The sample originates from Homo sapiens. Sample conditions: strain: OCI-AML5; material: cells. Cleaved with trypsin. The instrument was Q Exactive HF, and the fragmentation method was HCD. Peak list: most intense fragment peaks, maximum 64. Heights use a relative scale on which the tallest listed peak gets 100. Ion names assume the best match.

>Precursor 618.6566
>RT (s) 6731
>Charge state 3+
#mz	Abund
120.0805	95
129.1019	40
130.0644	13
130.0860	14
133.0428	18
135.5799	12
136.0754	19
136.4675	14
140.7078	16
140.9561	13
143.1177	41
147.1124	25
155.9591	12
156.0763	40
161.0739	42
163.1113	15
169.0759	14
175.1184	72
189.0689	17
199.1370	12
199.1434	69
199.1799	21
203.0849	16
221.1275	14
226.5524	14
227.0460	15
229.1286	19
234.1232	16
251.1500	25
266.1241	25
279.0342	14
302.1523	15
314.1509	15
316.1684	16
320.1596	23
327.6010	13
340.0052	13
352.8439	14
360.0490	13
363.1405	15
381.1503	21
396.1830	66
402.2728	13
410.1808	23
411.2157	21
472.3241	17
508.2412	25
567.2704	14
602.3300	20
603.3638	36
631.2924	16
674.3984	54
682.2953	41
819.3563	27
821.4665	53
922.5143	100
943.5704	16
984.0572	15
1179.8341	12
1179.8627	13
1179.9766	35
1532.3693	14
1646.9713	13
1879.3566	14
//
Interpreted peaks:
y1 +R: 175.1184
y4 +LLA: 472.3241
y5 +M: 603.3638
y6 +A: 674.3984
y7 +F: 821.4665
y8 +T: 922.5143
b2 +GM: 189.0689
b3 +L: 302.1523
b5 +HQ: 567.2704
b6 +D: 682.2953
b7 +H: 819.3563
b7++: 410.1808
y2-NH3: 229.1286
b9-H2O++: 508.2412
a2: 161.0739
internal AM: 203.0849
internal LH: 251.1500
internal HQ: 266.1241
internal AML: 316.1684
internal TFA: 320.1596
internal HQD: 381.1503
imm F: 120.0805
Rank 1: GMLHQDHITFAMLLAR 0.99
PTMs: none | Monoisotopic mass: 1852.9440 Da | Error: +2.1 ppm | Share of listed intensity explained: 48% | Bonds covered: 11 of 15 | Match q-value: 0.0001 | Neutral mass: 1852.948 Da